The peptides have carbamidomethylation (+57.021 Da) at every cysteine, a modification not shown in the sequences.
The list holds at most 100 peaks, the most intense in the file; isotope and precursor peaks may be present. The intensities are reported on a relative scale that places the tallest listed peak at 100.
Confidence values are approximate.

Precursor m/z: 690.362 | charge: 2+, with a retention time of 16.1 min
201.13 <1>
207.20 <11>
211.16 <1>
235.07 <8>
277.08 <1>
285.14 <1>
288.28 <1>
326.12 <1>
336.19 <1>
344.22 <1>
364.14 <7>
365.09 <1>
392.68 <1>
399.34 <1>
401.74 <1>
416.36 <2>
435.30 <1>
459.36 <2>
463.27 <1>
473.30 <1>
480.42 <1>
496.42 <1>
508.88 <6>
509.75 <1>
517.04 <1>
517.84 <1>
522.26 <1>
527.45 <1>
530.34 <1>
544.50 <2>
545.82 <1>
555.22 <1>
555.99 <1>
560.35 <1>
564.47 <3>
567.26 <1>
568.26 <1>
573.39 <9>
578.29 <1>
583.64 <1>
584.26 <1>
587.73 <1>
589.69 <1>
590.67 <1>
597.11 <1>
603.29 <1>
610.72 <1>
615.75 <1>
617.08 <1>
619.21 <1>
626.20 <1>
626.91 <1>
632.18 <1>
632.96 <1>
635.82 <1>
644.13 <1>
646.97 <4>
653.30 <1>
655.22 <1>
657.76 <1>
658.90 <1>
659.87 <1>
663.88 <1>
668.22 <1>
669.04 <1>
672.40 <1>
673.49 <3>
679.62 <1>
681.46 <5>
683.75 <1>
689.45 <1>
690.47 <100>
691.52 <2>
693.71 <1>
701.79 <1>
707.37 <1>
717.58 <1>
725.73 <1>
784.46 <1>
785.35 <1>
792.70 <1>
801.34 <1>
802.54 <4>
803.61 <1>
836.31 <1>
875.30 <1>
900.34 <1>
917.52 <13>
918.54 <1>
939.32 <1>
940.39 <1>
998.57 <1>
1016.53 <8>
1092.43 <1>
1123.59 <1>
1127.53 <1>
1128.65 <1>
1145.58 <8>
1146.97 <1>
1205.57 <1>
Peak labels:
mz,ion
288.28,y2
416.36,y3
544.50,y4
673.49,y5
802.54,y6
917.52,y7
459.36,y7^2+
1016.53,y8
508.88,y8^2+
1145.58,y9
573.39,y9^2+
646.97,y10^2+
235.07,b2
364.14,b3
463.27,b4
578.29,b5
707.37,b6
836.31,b7
1205.57,b10
399.34,y3-17
527.45,y4-17
784.46,y6-18
998.57,y8-18
564.47,y9-18^2+
560.35,b5-18
207.20,a2
336.19,a3
435.30,a4
681.46,precursor-18^2+
365.09,b3 iso1
803.61,y6 iso1
918.54,y7 iso1
Match: SFEVDEEKKLR
P(correct): 0.99
Close rivals: nothing close
Molecular formula: C60H98N16O21
Calculated mass: 1378.7092 Da
Intensity explained: 44%
Bonds covered: 10 of 10
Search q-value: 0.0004
Species: Caenorhabditis elegans
Neutral mass: 1378.709 Da
Order not shown by the fragments: none

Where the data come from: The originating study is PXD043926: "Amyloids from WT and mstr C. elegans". organism=Caenorhabditis elegans. Experimental condition: strain: N2; genotype: wild type; material: whole worms; time: young adult; extract: amyloid enrichment (water-recovered, NaCl-precipitated insoluble fraction). The proteins were cleaved with trypsin. Instrument used: Orbitrap Fusion Lumos. Fragmentation used: HCD. MS2 resolution: low (0.5 m/z tolerance).